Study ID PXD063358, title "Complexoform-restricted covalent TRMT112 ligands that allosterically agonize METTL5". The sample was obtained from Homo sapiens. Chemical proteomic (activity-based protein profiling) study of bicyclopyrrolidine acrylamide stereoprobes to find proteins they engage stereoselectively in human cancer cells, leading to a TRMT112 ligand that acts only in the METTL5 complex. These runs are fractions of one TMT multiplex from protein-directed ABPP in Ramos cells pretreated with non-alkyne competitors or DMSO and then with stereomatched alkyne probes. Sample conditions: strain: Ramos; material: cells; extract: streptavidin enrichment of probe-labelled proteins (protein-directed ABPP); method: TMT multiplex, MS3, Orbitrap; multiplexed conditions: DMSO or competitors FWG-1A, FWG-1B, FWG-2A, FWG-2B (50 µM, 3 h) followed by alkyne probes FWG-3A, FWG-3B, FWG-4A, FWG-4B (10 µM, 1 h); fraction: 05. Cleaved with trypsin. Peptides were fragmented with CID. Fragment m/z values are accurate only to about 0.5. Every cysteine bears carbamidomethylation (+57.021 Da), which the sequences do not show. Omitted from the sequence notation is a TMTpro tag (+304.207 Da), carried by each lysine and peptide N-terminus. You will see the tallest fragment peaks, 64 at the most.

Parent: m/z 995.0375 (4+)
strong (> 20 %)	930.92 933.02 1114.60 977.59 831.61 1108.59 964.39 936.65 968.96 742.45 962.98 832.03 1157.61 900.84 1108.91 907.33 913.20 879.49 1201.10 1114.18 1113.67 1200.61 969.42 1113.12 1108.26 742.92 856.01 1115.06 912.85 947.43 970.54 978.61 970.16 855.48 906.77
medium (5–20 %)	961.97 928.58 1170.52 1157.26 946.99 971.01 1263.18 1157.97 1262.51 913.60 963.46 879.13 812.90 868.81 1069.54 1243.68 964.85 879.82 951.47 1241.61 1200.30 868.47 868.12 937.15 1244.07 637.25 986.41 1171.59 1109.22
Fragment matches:
637.25 → y6
1069.54 → y7
1170.52 → y8
1241.61 → y9
962.98 → y16^2+
1113.12 → b12^2+
879.49 → b16^3+
936.65 → b18^3+
1114.60 → b20^3+
1157.61 → b21^3+
1171.59 → y8 isotope
First choice: EKKPAEQAEETAPIEATATKEEEGSS (almost certain)
Elemental formula: C146[13C]28H286N34[15N]8O61
Theoretical neutral mass: 3976.1271 Da
Share of listed intensity explained: 18%
Backbone bonds with an ion: 8 of 25
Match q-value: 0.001
Organism: Homo sapiens
Precursor neutral mass: 3976.121 Da
Order taken from the database: E1-E10, T11-A12, P13-A16, E22-S26